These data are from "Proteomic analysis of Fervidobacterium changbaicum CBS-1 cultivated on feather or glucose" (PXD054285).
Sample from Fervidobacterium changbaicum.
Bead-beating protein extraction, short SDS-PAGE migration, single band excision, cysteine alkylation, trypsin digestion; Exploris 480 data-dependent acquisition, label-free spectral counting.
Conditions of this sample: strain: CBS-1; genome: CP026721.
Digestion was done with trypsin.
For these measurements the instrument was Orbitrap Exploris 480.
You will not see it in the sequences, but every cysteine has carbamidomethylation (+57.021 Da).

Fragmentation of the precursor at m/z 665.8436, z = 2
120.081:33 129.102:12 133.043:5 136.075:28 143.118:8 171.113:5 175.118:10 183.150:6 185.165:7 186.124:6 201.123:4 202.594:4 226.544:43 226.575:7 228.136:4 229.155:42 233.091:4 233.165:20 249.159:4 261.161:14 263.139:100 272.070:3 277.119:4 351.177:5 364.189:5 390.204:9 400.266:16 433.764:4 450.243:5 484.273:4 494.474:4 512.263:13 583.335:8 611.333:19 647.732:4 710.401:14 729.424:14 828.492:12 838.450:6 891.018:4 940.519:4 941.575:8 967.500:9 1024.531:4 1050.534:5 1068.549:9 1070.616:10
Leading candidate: LFGGHVVQETPF
Chance of being right: 0.99
Mods: none
Chemical formula: C63H91N15O17
Calculated monoisotopic mass: 1329.6717 Da
Explained intensity: 47%
Cleavages seen: 7 of 11
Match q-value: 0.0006
Explained peaks: 120.081 -> imm. F | 228.136 -> int VQ | 233.165 -> a2 | 261.161 -> b2 | 263.139 -> y2 | 351.177 -> int GGHV | 364.189 -> y3 | 512.263 -> b5 | 583.335 -> a6 | 611.333 -> b6 | 710.401 -> b7 | 838.450 -> b8 | 967.500 -> b9 | 1050.534 -> b10-H2O | 1068.549 -> b10